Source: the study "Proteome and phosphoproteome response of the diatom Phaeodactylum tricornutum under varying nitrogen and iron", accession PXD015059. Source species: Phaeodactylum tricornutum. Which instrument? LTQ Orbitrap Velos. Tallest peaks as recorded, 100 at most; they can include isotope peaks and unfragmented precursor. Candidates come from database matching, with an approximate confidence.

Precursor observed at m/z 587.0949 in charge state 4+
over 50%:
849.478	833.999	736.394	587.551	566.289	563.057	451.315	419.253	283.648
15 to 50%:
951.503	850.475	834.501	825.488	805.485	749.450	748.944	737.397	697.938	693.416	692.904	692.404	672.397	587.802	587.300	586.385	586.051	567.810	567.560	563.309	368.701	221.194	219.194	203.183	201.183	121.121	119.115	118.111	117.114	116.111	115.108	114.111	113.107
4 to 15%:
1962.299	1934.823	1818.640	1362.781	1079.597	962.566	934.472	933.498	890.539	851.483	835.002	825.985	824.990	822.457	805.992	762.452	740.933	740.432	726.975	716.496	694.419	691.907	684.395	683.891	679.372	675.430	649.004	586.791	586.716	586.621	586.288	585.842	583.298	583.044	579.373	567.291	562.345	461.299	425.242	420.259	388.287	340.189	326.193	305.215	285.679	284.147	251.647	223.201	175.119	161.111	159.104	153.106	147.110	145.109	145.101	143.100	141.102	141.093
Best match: [iTRAQ8plex]-NM[Oxidation]LGLLK[iTRAQ8plex]EENQK[iTRAQ8plex] (confidence 99%)
Modifications: an iTRAQ 8-plex tag on the N-terminus, oxidation on M2, an iTRAQ 8-plex tag on K7 and an iTRAQ 8-plex tag on K12
Chemical formula: C81[13C]21H177N26[15N]3O30S
Theoretical neutral mass: 2344.3552 Da
Backbone bonds with an ion: 11 of 11
Observed mass: 2344.350 Da
Fragment matches: reporter ion 113.107, reporter ion 114.111, reporter ion 115.108, reporter ion 116.111, reporter ion 117.114, reporter ion 118.111, reporter ion 119.115, reporter ion 121.121, cleaved tag 305.215, b1 419.253, b1 13C 420.259, y1 451.315, y2-NH3 562.345, b2 566.289, b2 13C 567.291, y2 579.373, b4-CH4SO 672.397, internal LK[iTRAQ8plex]E 675.430, b3 679.372, y6-NH3++ 683.891, y6-NH3++ 13C 684.395, y6++ 692.404, y6++ 13C 692.904, y3 693.416, y3 13C 694.419, b7++ 697.938, internal GLLK[iTRAQ8plex] 716.496, b4 736.394, b4 13C 737.397, y7-NH3++ 740.432, y7-NH3++ 13C 740.933, y7++ 748.944, y7++ 13C 749.450, b8++ 762.452, y8++ 805.485, y8++ 13C 805.992, y4 822.457, y9-H2O++ 824.990, y9-NH3++ 825.488, y9-NH3++ 13C 825.985, y9++ 833.999, y9++ 13C 834.501, y9++ 13C2 835.002, b5 849.478, b5 13C 850.475, b5 13C2 851.483, y10++ 890.539, y5-H2O 933.498, y5-NH3 934.472, y5 951.503, b6 962.566